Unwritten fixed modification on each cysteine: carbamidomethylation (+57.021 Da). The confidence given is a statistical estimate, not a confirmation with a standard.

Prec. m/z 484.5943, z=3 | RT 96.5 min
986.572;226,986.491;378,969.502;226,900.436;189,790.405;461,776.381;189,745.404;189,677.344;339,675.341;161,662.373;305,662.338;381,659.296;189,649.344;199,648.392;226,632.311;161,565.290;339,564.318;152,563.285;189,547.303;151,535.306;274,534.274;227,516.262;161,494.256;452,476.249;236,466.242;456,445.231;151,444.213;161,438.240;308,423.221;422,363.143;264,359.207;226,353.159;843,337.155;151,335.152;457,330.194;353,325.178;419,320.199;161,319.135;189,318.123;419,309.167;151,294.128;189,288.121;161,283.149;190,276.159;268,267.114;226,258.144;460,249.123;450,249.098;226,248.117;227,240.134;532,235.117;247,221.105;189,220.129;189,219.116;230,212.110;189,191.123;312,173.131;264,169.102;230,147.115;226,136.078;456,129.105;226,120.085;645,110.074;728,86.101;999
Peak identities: 147.115: y1 +K; 276.159: y2 +E; 423.221: y3 +F; 212.110: y3²⁺; 494.256: y4 +A; 565.290: y5 +A; 283.149: y5²⁺; 662.338: y6 +P; 776.381: y7 +N; 445.231: y8²⁺ +L; 466.242: b4; 563.285: b5 +P; 790.405: b7 +LN; 258.144: y2-H2O; 476.249: y4-H2O; 969.502: y9-NH3; 173.131: a2; 438.240: a4; 240.134: int(PAA)
Rank 1: LSQHPLNPAAFEK (near certain)
Monoisotopic mass: 1450.7569 Da
Precursor mass error: +2.9 ppm
Matched intensity: 31%
Bond coverage: 9 of 12
Measured neutral mass: 1450.761 Da
Order taken from the database: L1-H4

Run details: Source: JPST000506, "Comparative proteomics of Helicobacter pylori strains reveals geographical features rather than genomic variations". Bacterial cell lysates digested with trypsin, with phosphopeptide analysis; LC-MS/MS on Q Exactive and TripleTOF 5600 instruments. The sample was digested using trypsin.